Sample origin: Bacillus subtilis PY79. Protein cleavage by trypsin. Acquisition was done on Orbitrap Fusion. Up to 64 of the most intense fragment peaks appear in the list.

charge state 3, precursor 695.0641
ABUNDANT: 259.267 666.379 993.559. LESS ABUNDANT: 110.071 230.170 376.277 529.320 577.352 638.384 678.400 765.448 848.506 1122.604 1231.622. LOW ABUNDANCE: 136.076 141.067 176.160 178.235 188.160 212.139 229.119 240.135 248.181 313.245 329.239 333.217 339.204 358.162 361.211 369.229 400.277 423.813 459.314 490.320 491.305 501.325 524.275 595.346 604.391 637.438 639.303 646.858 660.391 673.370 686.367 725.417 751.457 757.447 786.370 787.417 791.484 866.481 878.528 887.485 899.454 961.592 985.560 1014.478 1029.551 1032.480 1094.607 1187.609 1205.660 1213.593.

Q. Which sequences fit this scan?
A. (+229.16)-VAEHVLDEIGITSNK(+229.16)
Match confidence: confident

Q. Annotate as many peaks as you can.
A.
m/z 110.07: Imm-H
m/z 229.12: internal LD
m/z 230.17: intact tag
m/z 329.24: b1
m/z 358.16: internal LDE
m/z 376.28: y1
m/z 400.28: b2
m/z 490.32: y2
m/z 501.33: a3
m/z 529.32: b3
m/z 577.35: y3
m/z 638.38: a4
m/z 646.86: b10^2+
m/z 660.39: y4-H2O
m/z 666.38: b4
m/z 678.40: y4
m/z 765.45: b5
m/z 791.48: y5
m/z 848.51: y6
m/z 878.53: b6
m/z 961.59: y7
m/z 993.56: b7
m/z 1094.61: a8
m/z 1122.60: b8
m/z 1205.66: y9

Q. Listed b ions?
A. b1, b2, b3, b4, b5, b6, b7, b8 and b10.